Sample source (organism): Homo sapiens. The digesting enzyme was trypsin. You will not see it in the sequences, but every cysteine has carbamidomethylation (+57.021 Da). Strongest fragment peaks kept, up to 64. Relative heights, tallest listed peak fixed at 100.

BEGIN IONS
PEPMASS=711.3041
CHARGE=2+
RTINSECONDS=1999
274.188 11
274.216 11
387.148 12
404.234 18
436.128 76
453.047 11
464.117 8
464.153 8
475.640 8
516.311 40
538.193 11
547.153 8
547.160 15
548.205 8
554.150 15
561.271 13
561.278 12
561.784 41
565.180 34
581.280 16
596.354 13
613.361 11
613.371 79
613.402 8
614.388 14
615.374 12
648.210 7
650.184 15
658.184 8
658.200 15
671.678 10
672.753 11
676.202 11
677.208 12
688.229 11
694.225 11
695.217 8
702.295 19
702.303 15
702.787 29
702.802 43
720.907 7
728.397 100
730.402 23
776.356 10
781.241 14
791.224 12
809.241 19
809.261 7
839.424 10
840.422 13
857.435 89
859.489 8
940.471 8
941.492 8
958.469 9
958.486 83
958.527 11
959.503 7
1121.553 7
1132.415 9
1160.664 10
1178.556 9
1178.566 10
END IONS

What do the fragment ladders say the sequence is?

Precursor neutral mass is 1420.594 Da (m/z 711.3041, charge state 2+).

y-ion series, C-terminus onward, starting at 19.018 (water plus a proton):
y2 274.188: +255.170 = a mass that would fit R + V
y4 516.311: +242.123 = a mass that would fit E + L/I, or K + N
y5 613.371: +97.060 = P
y6 728.397: +115.026 = D
y7 857.435: +129.038 = E
y8 958.486: +101.051 = T
y9 1121.553: +163.067 = Y
y10 1178.566: +57.013 = G
Step from the last y ion to MH+: 243.03 = Y(+79.97)

b series, N-terminal residue first, counted from a proton (1.007):
b 464.117: +463.110 = residues not identified by this step
b 565.180: +101.063 = T
b 694.225: +129.045 = E
b 809.241: +115.016 = D

From these steps alone: Y[Phospho]GYTEDP<gap 242.123><gap 255.170>.

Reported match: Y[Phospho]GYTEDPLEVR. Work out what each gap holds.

LE weighs 242.127, for the gap of 242.123.
VR weighs 255.170, for the gap of 255.170.
Its calculated mass is 1420.591 Da, and the precursor gives 1420.594.

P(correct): 99%
Assignments: 274.188 [y2] | 516.311 [y4] | 613.371 [y5] | 728.397 [y6] | 857.435 [y7] | 958.486 [y8] | 1121.553 [y9] | 561.278 [y9 2+] | 1178.566 [y10] | 464.117 [b3] | 565.180 [b4] | 694.225 [b5] | 809.241 [b6] | 839.424 [y7-H2O] | 840.422 [y7-NH3] | 940.471 [y8-H2O] | 581.280 [y10-NH3 2+] | 547.160 [b4-H2O] | 676.202 [b5-H2O] | 791.224 [b6-H2O] | 436.128 [a3] | 781.241 [a6] | 702.295 [prec-H2O 2+] | 702.787 [prec-NH3 2+]